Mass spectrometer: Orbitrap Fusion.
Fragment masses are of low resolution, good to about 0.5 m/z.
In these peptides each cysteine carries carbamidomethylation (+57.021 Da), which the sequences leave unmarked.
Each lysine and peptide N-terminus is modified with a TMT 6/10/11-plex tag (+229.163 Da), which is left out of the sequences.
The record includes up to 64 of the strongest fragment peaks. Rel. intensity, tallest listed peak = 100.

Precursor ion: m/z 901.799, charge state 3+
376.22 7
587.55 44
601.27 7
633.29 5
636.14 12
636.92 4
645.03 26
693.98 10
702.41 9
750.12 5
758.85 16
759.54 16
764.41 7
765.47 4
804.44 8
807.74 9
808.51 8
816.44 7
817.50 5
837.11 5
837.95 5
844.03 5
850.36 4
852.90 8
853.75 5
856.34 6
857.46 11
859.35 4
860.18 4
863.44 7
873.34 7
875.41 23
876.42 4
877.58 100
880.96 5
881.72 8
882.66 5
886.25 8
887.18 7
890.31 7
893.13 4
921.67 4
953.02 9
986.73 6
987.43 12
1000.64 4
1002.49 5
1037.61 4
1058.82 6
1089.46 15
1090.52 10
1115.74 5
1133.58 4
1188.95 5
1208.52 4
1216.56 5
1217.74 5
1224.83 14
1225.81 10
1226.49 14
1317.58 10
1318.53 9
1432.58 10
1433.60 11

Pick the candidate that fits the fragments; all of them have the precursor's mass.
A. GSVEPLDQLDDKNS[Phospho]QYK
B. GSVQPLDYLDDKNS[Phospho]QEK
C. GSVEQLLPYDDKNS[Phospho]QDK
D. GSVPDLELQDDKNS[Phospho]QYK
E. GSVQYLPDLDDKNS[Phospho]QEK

E fits best. b and y ions with a match: 2 for A, 10 for B, 4 for C, 3 for D and 12 for E.

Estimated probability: 99%
Annotated peaks:
| m/z | ion |
|---|---|
| 376.22 | y1 |
| 587.55 | y6-H3PO4++ |
| 601.27 | b4 |
| 633.29 | y3 |
| 636.14 | y6++ |
| 645.03 | y7-H3PO4++ |
| 693.98 | y7++ |
| 702.41 | y4-H3PO4 or y8-H3PO4++ |
| 758.85 | y9-H3PO4++ |
| 764.41 | b5 |
| 765.47 | b5 13C |
| 807.74 | y9++ |
| 859.35 | b6-H2O |
| 877.58 | b6 |
| 886.25 | b12-H2O++ |
| 921.67 | y12-H3PO4++ |
| 987.43 | b14-H3PO4++ |
| 1089.46 | b8 |
| 1090.52 | b8 13C |
| 1317.58 | b10 |
| 1318.53 | b10 13C |
| 1432.58 | b11 |
| 1433.60 | b11 13C |